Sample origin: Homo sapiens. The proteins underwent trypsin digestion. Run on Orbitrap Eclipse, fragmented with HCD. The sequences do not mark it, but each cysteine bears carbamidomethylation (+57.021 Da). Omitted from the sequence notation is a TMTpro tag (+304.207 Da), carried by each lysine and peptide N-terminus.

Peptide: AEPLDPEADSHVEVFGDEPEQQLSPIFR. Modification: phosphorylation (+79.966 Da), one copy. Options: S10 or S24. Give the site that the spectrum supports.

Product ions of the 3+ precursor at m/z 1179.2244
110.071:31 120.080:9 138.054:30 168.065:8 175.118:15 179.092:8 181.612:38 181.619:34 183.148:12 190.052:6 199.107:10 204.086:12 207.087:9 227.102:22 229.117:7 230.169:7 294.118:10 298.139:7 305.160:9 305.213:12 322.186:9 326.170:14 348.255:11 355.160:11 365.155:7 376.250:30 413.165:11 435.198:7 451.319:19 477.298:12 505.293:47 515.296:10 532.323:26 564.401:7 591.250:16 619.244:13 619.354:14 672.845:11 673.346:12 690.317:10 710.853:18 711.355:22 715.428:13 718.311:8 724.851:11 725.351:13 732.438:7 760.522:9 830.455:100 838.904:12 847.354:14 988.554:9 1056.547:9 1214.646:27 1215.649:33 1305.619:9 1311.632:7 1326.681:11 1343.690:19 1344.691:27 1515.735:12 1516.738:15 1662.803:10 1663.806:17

When tested against y5 at 619.354, y10 at 1214.646 and y11 at 1343.690, the placement at S10 holds and the placement at S24 does not. Result: site S10, AEPLDPEADS[Phospho]HVEVFGDEPEQQLSPIFR.

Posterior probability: 0.99
Labelled peaks:
110.071: imm(H)
120.080: imm(F)
175.118: y1
199.107: EP-CO internal
227.102: EP internal
229.117: LD internal
298.139: PEA internal
305.160: y2-NH3
305.213: whole tag
322.186: y2
326.170: PLD internal
348.255: a1
355.160: PEQ internal
376.250: b1
413.165: DPEA internal
477.298: a2
505.293: b2
515.296: y4-NH3
532.323: y4
619.354: y5
715.428: b4
724.851: b11-H3PO4 2+
725.351: b11-H3PO4 2+ isotope
732.438: y6
830.455: b5
838.904: b13-H3PO4 2+
988.554: y8
1056.547: b7
1214.646: y10
1215.649: y10 isotope
1311.632: b10-H3PO4
1343.690: y11
1344.691: y11 isotope
1515.735: y13
1516.738: y13 isotope
1662.803: y14
1663.806: y14 isotope